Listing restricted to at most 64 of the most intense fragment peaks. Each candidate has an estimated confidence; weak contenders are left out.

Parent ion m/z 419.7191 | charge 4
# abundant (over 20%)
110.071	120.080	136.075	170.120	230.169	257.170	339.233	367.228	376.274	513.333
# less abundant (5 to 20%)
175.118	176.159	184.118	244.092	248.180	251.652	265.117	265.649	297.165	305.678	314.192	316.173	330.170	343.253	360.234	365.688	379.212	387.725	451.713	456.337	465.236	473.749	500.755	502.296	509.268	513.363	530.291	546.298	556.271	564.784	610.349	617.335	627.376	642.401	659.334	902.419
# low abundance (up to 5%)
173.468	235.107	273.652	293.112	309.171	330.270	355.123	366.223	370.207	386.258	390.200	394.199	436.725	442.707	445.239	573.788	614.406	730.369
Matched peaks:
| m/z | ion |
|---|---|
| 110.071 | Imm-H |
| 120.080 | Imm-F |
| 136.075 | Imm-Y |
| 184.118 | b1(2+) |
| 230.169 | cleaved tag |
| 244.092 | internal AGD |
| 257.170 | y2(2+) |
| 265.117 | internal YE-28 |
| 265.649 | b2(2+) |
| 293.112 | internal YE |
| 297.165 | y5(3+) |
| 305.678 | y3-17(2+) |
| 314.192 | y3(2+) |
| 316.173 | y6(3+) |
| 330.170 | b3(2+) |
| 339.233 | a1 |
| 365.688 | b4(2+) |
| 367.228 | b1 |
| 376.274 | y1 |
| 379.212 | y4-17(2+) |
| 387.725 | y4(2+) |
| 394.199 | b5(2+) |
| 436.725 | y5-17(2+) |
| 442.707 | b6-18(2+) |
| 445.239 | y5(2+) |
| 451.713 | b6(2+) |
| 465.236 | y6-17(2+) |
| 473.749 | y6(2+) |
| 500.755 | y7-17(2+) |
| 502.296 | a2 |
| 509.268 | y7(2+) |
| 513.333 | y2 |
| 530.291 | b2 |
| 564.784 | y8-18(2+) |
| 573.788 | y8(2+) |
| 610.349 | y3-17 |
| 627.376 | y3 |
| 659.334 | b3 |
| 730.369 | b4 |
| 902.419 | b6 |
Likeliest peptide: [TMT6plex]-HYEAGDFNHK[TMT6plex]
Posterior probability: 0.99
Modified residues: a TMT 6/10/11-plex tag on the N-terminus and a TMT 6/10/11-plex tag on K10
Chemical formula: C70[13C]8H112N18[15N]2O21
Monoisotopic mass: 1674.8520 Da
Share of listed intensity explained: 80%
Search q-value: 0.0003
Order taken from the database: none

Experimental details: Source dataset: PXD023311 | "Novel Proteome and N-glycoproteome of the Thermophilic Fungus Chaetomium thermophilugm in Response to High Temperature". Organism(s): Thermochaetoides thermophila. Experimental condition: strain: CGMCC 3.17990; material: mycelium; medium: CCM medium; time: 3 days growth; temperature: 30, 50 and 55 °C mixed in one TMT set; fraction: 12. Proteins were digested with trypsin. Instrument: Q Exactive Plus (fragmentation by HCD).